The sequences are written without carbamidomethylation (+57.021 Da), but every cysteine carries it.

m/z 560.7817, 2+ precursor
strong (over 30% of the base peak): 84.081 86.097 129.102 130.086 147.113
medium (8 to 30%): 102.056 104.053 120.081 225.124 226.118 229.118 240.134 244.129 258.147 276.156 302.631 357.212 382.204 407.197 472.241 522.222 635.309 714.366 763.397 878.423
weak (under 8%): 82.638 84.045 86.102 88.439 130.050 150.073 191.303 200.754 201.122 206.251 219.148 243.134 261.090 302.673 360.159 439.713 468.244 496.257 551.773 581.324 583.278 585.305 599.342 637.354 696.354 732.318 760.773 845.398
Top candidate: (+42.01)-SLDKLDMEK (very high, 99%)
Molecular formula: C47H81N11O18S | Share of listed intensity explained: 87% | Cleavages seen: 8 of 8 | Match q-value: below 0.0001 | Source protein: Alpha-1,4 glucan phosphorylase (EmuJ_000501600, A0A068Y3L6) | Protein positions: 2-10 | Observed mass: 1119.549 Da
Peaks accounted for:
| m/z | ion |
|---|---|
| 84.045 | imm E-H2O |
| 84.081 | imm K-NH3 |
| 86.097 | imm L/I |
| 102.056 | a1 |
| 104.053 | imm M |
| 129.102 | y1-H2O |
| 130.050 | b1 |
| 130.086 | y1-NH3 |
| 147.113 | y1 |
| 201.122 | int LD-CO |
| 225.124 | b2-H2O |
| 229.118 | int LD |
| 243.134 | b2 |
| 244.129 | int DK |
| 258.147 | y2-H2O |
| 261.090 | int ME |
| 276.156 | y2 |
| 357.212 | int LDK |
| 360.159 | int LDM |
| 382.204 | y6++ |
| 407.197 | y3 |
| 439.713 | y7++ |
| 468.244 | b4-H2O |
| 472.241 | int DKLD |
| 496.257 | y8++ |
| 522.222 | y4 |
| 551.773 | precursor-H2O++ |
| 581.324 | b5-H2O |
| 599.342 | b5 |
| 635.309 | y5 |
| 696.354 | b6-H2O |
| 714.366 | b6 |
| 763.397 | y6 |
| 845.398 | b7 |
| 878.423 | y7 |

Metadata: The sample material stems from Echinococcus multilocularis. The sample: material: metacestode vesicle tissue; method: nanoLC C18, Q Exactive, data-dependent label-free. The protein sample was treated with trypsin for digestion. Fragmented using HCD.